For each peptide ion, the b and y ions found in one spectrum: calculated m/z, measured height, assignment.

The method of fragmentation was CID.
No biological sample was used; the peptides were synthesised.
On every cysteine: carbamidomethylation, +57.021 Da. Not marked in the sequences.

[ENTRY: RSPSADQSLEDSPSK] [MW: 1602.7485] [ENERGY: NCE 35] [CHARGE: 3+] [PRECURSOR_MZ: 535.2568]
(166.102;1) <y(3) 2+>
(171.100;2) <b(3) 2+>
(209.618;2) <y(4) 2+>
(214.616;1) <b(4) 2+>
(234.145;23) <y(2)>
(244.140;52) <b(2)>
(250.135;2) <b(5) 2+>
(267.132;1) <y(5) 2+>
(331.198;222) <y(3)>
(331.653;222) <y(6) 2+>
(341.193;4) <b(3)>
(415.194;7) <b(8) 2+>
(418.230;235) <y(4)>
(428.225;45) <b(4)>
(471.736;17) <b(9) 2+>
(495.741;63) <y(9) 2+>
(499.262;125) <b(5)>
(533.257;1) <y(5)>
(536.257;2) <b(10) 2+>
(553.254;17) <y(10) 2+>
(588.773;6) <y(11) 2+>
(593.770;164) <b(11) 2+>
(614.289;137) <b(6)>
(632.289;4) <y(12) 2+>
(637.286;195) <b(12) 2+>
(662.299;999) <y(6)>
(680.815;5) <y(13) 2+>
(685.813;29) <b(13) 2+>
(724.331;5) <y(14) 2+>
(729.329;122) <b(14) 2+>
(742.348;123) <b(7)>
(775.383;294) <y(7)>
(829.380;133) <b(8)>
(862.415;192) <y(8)>
(942.464;24) <b(9)>
(990.474;6) <y(9)>
(1071.506;2) <b(10)>
(1105.501;1) <y(10)>
(1186.533;1) <b(11)>
(1273.566;1) <b(12)>

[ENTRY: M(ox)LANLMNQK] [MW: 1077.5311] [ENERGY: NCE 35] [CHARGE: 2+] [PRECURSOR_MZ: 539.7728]
(260.631;7) <y(4) 2+>
(261.127;378) <b(2)>
(275.171;37) <y(2)>
(317.173;2) <y(5) 2+>
(332.164;254) <b(3)>
(374.195;9) <y(6) 2+>
(389.214;430) <y(3)>
(409.713;26) <y(7) 2+>
(446.207;102) <b(4)>
(466.255;26) <y(8) 2+>
(520.255;616) <y(4)>
(559.291;208) <b(5)>
(633.339;216) <y(5)>
(690.331;195) <b(6)>
(747.382;690) <y(6)>
(804.374;40) <b(7)>
(818.419;999) <y(7)>
(931.503;66) <y(8)>
(932.433;56) <b(8)>

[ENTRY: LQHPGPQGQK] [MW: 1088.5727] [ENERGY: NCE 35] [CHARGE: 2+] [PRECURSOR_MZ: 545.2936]
(242.150;65) <b(2)>
(267.145;1) <b(5) 2+>
(275.171;7) <y(2)>
(279.156;1) <y(5) 2+>
(332.193;28) <y(3)>
(356.193;62) <y(7) 2+>
(379.209;480) <b(3)>
(408.212;1) <b(8) 2+>
(424.722;735) <y(8) 2+>
(460.251;1) <y(4)>
(476.262;6) <b(4)>
(488.752;20) <y(9) 2+>
(533.283;56) <b(5)>
(557.304;36) <y(5)>
(614.326;109) <y(6)>
(630.336;4) <b(6)>
(711.378;999) <y(7)>
(758.394;31) <b(7)>
(815.416;10) <b(8)>
(848.437;280) <y(8)>
(943.474;40) <b(9)>
(976.496;1) <y(9)>

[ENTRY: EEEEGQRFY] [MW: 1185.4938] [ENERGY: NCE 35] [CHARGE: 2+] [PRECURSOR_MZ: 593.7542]
(182.081;222) <y(1)>
(259.092;330) <b(2)>
(307.158;5) <y(4) 2+>
(329.150;492) <y(2)>
(335.669;10) <y(5) 2+>
(388.135;39) <b(3)>
(400.190;28) <y(6) 2+>
(429.683;47) <b(7) 2+>
(464.712;105) <y(7) 2+>
(485.251;999) <y(3)>
(503.217;326) <b(8) 2+>
(517.178;75) <b(4)>
(529.233;22) <y(8) 2+>
(574.199;37) <b(5)>
(613.309;190) <y(4)>
(670.331;939) <y(5)>
(702.258;71) <b(6)>
(799.373;386) <y(6)>
(858.359;191) <b(7)>
(928.416;239) <y(7)>
(1005.427;121) <b(8)>
(1057.458;23) <y(8)>

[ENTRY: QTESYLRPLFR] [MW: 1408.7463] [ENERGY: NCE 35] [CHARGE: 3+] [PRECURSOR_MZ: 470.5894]
(175.119;14) <y(1)>
(218.139;4) <y(3) 2+>
(230.114;26) <b(2)>
(266.666;120) <y(4) 2+>
(322.187;31) <y(2)>
(344.716;435) <y(5) 2+>
(359.156;9) <b(3)>
(401.258;756) <y(6) 2+>
(435.271;24) <y(3)>
(439.722;7) <b(7) 2+>
(446.188;4) <b(4)>
(482.790;642) <y(7) 2+>
(488.248;5) <b(8) 2+>
(526.306;999) <y(8) 2+>
(532.324;422) <y(4)>
(590.827;531) <y(9) 2+>
(609.251;26) <b(5)>
(641.351;90) <y(10) 2+>
(688.425;9) <y(5)>
(722.336;4) <b(6)>
(801.509;2) <y(6)>
(964.573;1) <y(7)>

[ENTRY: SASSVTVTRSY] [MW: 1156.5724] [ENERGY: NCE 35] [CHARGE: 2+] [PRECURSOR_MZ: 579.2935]
(182.081;131) <y(1)>
(246.108;18) <b(3)>
(269.113;518) <y(2)>
(333.140;13) <b(4)>
(413.227;5) <y(7) 2+>
(425.214;250) <y(3)>
(432.209;219) <b(5)>
(445.241;108) <b(9) 2+>
(456.743;7) <y(8) 2+>
(488.757;289) <b(10) 2+>
(500.259;97) <y(9) 2+>
(526.262;473) <y(4)>
(533.257;101) <b(6)>
(625.330;228) <y(5)>
(632.325;98) <b(7)>
(726.378;990) <y(6)>
(733.373;76) <b(8)>
(825.446;88) <y(7)>
(889.474;999) <b(9)>
(912.479;53) <y(8)>
(976.506;360) <b(10)>
(999.511;69) <y(9)>

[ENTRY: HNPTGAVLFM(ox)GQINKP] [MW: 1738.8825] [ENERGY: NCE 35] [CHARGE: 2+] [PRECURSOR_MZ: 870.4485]
(244.166;2) <y(2)>
(252.109;138) <b(2)>
(349.162;5) <b(3)>
(358.208;52) <y(3)>
(395.714;21) <b(8) 2+>
(450.210;42) <b(4)>
(469.248;6) <b(9) 2+>
(471.293;35) <y(4)>
(475.742;3) <y(8) 2+>
(507.231;30) <b(5)>
(532.284;16) <y(9) 2+>
(542.766;31) <b(10) 2+>
(571.277;12) <b(11) 2+>
(578.268;130) <b(6)>
(599.351;17) <y(5)>
(617.337;21) <y(11) 2+>
(635.306;75) <b(12) 2+>
(656.373;76) <y(6)>
(677.337;407) <b(7)>
(691.848;178) <b(13) 2+>
(696.371;17) <y(13) 2+>
(744.898;107) <y(14) 2+>
(748.869;109) <b(14) 2+>
(790.421;460) <b(8)>
(801.919;92) <y(15) 2+>
(803.408;181) <y(7)>
(812.917;239) <b(15) 2+>
(937.489;319) <b(9)>
(950.476;165) <y(8)>
(1063.560;202) <y(9)>
(1084.524;198) <b(10)>
(1141.546;43) <b(11)>
(1162.629;97) <y(10)>
(1233.666;35) <y(11)>
(1269.604;200) <b(12)>
(1290.688;85) <y(12)>
(1382.688;363) <b(13)>
(1391.735;31) <y(13)>
(1488.788;999) <y(14)>
(1496.731;156) <b(14)>
(1602.831;43) <y(15)>
(1624.826;14) <b(15)>

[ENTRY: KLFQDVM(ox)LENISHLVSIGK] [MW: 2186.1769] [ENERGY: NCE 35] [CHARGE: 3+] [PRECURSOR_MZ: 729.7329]
(242.186;44) <b(2)>
(252.163;6) <y(5) 2+>
(259.160;16) <b(4) 2+>
(317.218;35) <y(3)>
(366.208;15) <b(6) 2+>
(377.235;51) <y(7) 2+>
(389.255;69) <b(3)>
(404.250;215) <y(4)>
(420.751;72) <y(8) 2+>
(439.726;62) <b(7) 2+>
(477.293;54) <y(9) 2+>
(496.268;49) <b(8) 2+>
(503.319;188) <y(5)>
(517.313;75) <b(4)>
(534.314;246) <y(10) 2+>
(616.403;301) <y(6)>
(632.340;280) <b(5)>
(655.377;247) <y(12) 2+>
(674.352;435) <b(11) 2+>
(717.869;999) <b(12) 2+>
(728.895;10) <y(13) 2+>
(753.462;318) <y(7)>
(778.429;349) <y(14) 2+>
(786.398;224) <b(13) 2+>
(835.943;228) <y(15) 2+>
(840.494;596) <y(8)>
(842.940;444) <b(14) 2+>
(878.444;274) <b(7)>
(892.474;425) <b(15) 2+>
(899.972;160) <y(16) 2+>
(935.990;212) <b(16) 2+>
(953.578;138) <y(9)>
(973.506;728) <y(17) 2+>
(991.528;87) <b(8)>
(992.532;256) <b(17) 2+>
(1021.043;338) <b(18) 2+>
(1030.048;420) <y(18) 2+>
(1067.621;199) <y(10)>
(1120.571;134) <b(9)>
(1196.663;63) <y(11)>
(1234.614;63) <b(10)>
(1309.747;17) <y(12)>
(1347.698;35) <b(11)>
(1434.730;10) <b(12)>
(1456.783;14) <y(13)>
(1555.851;5) <y(14)>
(1783.941;7) <b(15)>

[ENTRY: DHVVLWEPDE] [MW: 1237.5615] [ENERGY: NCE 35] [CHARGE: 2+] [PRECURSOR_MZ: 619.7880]
(253.093;8) <b(2)>
(263.087;125) <y(2)>
(282.661;1) <b(5) 2+>
(352.162;23) <b(3)>
(360.140;851) <y(3)>
(375.700;1) <b(6) 2+>
(440.222;3) <b(7) 2+>
(451.230;83) <b(4)>
(488.748;10) <b(8) 2+>
(489.183;697) <y(4)>
(546.261;15) <b(9) 2+>
(562.275;4) <y(9) 2+>
(564.314;160) <b(5)>
(675.262;105) <y(5)>
(750.393;999) <b(6)>
(788.346;84) <y(6)>
(879.436;997) <b(7)>
(887.415;7) <y(7)>
(976.489;11) <b(8)>
(986.483;3) <y(8)>
(1091.516;47) <b(9)>
(1123.542;1) <y(9)>

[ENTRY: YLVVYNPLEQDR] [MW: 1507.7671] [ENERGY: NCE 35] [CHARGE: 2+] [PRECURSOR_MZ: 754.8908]
(277.155;330) <b(2)>
(290.146;29) <y(2)>
(376.223;372) <b(3)>
(379.196;4) <y(6) 2+>
(418.204;105) <y(3)>
(436.217;6) <y(7) 2+>
(475.292;215) <b(4)>
(517.749;47) <y(8) 2+>
(547.247;129) <y(4)>
(567.283;36) <y(9) 2+>
(616.817;326) <y(10) 2+>
(638.355;339) <b(5)>
(660.331;21) <y(5)>
(673.359;12) <y(11) 2+>
(757.384;8) <y(6)>
(849.451;12) <b(7)>
(871.427;830) <y(7)>
(962.535;40) <b(8)>
(1034.490;999) <y(8)>
(1091.577;48) <b(9)>
(1133.559;664) <y(9)>
(1219.636;28) <b(10)>
(1232.627;275) <y(10)>
(1334.663;24) <b(11)>
(1345.711;1) <y(11)>

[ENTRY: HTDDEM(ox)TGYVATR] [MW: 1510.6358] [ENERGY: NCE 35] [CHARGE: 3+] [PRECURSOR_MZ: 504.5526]
(174.106;3) <y(3) 2+>
(175.119;59) <y(1)>
(223.640;85) <y(4) 2+>
(235.088;20) <b(4) 2+>
(239.114;9) <b(2)>
(276.167;150) <y(2)>
(299.609;4) <b(5) 2+>
(305.171;108) <y(5) 2+>
(333.682;70) <y(6) 2+>
(347.204;866) <y(3)>
(354.141;5) <b(3)>
(373.127;262) <b(6) 2+>
(384.206;133) <y(7) 2+>
(423.650;302) <b(7) 2+>
(446.272;999) <y(4)>
(452.161;259) <b(8) 2+>
(457.724;82) <y(8) 2+>
(469.168;132) <b(4)>
(522.245;20) <y(9) 2+>
(533.693;613) <b(9) 2+>
(579.758;4) <y(10) 2+>
(583.227;485) <b(10) 2+>
(598.210;202) <b(5)>
(609.336;625) <y(5)>
(618.745;394) <b(11) 2+>
(637.272;3) <y(11) 2+>
(666.357;263) <y(6)>
(669.269;98) <b(12) 2+>
(745.246;123) <b(6)>
(767.405;133) <y(7)>
(846.293;52) <b(7)>
(903.315;181) <b(8)>
(914.440;3) <y(8)>
(1066.378;117) <b(9)>

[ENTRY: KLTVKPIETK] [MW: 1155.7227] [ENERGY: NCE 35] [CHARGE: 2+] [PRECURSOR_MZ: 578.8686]
(242.186;74) <b(2)>
(248.160;343) <y(2)>
(294.174;4) <y(5) 2+>
(334.229;1) <b(6) 2+>
(343.234;27) <b(3)>
(358.221;10) <y(6) 2+>
(377.203;33) <y(3)>
(390.771;4) <b(7) 2+>
(407.755;14) <y(7) 2+>
(442.302;110) <b(4)>
(455.292;16) <b(8) 2+>
(458.279;194) <y(8) 2+>
(490.287;10) <y(4)>
(505.816;238) <b(9) 2+>
(514.821;808) <y(9) 2+>
(570.397;999) <b(5)>
(587.340;270) <y(5)>
(667.450;10) <b(6)>
(715.435;246) <y(6)>
(780.534;66) <b(7)>
(814.503;172) <y(7)>
(909.577;719) <b(8)>
(915.551;585) <y(8)>
(1010.624;166) <b(9)>
(1028.635;247) <y(9)>